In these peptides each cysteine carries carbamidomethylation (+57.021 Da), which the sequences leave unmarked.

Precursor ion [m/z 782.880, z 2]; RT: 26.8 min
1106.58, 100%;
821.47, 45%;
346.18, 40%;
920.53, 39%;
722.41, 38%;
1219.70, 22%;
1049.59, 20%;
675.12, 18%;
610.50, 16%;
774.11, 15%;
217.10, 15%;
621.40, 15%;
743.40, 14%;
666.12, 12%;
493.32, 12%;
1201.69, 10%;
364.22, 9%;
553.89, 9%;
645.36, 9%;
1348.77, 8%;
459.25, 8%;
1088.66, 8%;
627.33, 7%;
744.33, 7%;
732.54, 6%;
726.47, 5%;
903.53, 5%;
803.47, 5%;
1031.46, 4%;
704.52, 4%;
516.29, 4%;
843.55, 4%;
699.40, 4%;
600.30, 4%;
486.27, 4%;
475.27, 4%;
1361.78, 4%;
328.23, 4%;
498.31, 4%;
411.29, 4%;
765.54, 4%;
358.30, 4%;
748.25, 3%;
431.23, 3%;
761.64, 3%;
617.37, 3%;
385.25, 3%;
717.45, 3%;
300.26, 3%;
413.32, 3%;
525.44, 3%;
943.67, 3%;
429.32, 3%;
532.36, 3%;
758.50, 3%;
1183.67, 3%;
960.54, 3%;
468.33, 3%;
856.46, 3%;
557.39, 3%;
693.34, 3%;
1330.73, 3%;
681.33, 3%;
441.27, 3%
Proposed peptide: TDELGEVVTKECGK
Assignment confidence: very high, 99%
Bonds covered: 12 of 13 | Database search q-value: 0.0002 | Precursor neutral mass: 1563.745 Da
What each peak is: 217.10 is b2, 328.23 is b3-H2O, 346.18 is b3, 364.22 is y3, 411.29 is y7++, 431.23 is a4, 441.27 is b4-H2O, 459.25 is b4, 475.27 is y4-H2O, 493.32 is y4, 498.31 is b5-H2O, 516.29 is b5, 525.44 is y9++, 553.89 is y10++, 610.50 is y11++, 617.37 is a6, 621.40 is y5, 627.33 is b6-H2O, 645.36 is b6, 666.12 is y12-H2O++, 675.12 is y12++, 722.41 is y6, 726.47 is b7-H2O, 732.54 is y13++, 774.11 is precursor-H2O++, 803.47 is y7-H2O, 821.47 is y7, 843.55 is b8, 903.53 is y8-NH3, 920.53 is y8, 1049.59 is y9, 1088.66 is y10-H2O, 1106.58 is y10, 1183.67 is b11-H2O, 1201.69 is b11, 1219.70 is y11, 1330.73 is y12-H2O, 1348.77 is y12, 1361.78 is b12

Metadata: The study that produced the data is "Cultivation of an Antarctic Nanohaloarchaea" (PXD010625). Conditions of this sample: run type: fraction series; organism: Candidatus Nanohaloarchaeum antarcticus with Halorubrum lacusprofundi (enrichment co-culture); material: cells (whole cell protein extract); extract: SDS-PAGE gel slice, in-gel trypsin digest; fraction: gel slice 52-95 kDa. Proteolysis: trypsin. Measurements were performed with Orbitrap Fusion Lumos as the instrument. The fragment scans are low resolution (about ±0.5 m/z).